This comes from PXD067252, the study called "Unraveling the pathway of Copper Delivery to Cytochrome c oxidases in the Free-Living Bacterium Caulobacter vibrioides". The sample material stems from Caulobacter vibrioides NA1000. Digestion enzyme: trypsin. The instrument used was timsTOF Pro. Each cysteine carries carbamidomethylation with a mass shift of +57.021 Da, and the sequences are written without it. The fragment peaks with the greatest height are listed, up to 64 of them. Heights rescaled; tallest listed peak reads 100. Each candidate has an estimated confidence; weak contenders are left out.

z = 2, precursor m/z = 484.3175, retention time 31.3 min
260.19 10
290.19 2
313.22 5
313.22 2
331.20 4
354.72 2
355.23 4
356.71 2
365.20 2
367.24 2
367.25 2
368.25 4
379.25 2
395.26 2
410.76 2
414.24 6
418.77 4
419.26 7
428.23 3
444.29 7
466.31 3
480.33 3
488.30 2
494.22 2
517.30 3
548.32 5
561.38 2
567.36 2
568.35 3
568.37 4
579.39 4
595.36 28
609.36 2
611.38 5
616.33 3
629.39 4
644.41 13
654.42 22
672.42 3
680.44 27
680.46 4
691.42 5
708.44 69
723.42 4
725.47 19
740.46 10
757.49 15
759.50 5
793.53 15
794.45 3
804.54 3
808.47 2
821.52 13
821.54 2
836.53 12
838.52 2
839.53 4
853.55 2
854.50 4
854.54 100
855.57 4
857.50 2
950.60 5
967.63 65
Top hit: LPIRVELK
Confidence: 99%
Chemical formula: C45H82N12O11; Calculated mass: 966.6226 Da; Matched intensity: 57%; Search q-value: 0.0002; Source protein: ATP-dependent protease ATPase subunit HslU (hslU, B8GW06); Residues: 313-320; Taxon: Caulobacter vibrioides; Observed mass: 966.620 Da; Residues the ladder does not order: none
Assignments:
y7 854.54
b6 708.44
internal-PIRVE 595.36
a6 680.44
y6 757.49
b7 821.52
y5 644.41
y7-H2O 836.53
y2 260.19
y6-NH3 740.46
y7-NH3++ 419.26
b6-NH3 691.42
y7-H2O++ 418.77
b5 579.39
internal-PIRV 466.31
b4 480.33
y4 488.30
y6++ 379.25
internal-PIR 367.24
b5-H2O 561.38
b6++ 354.72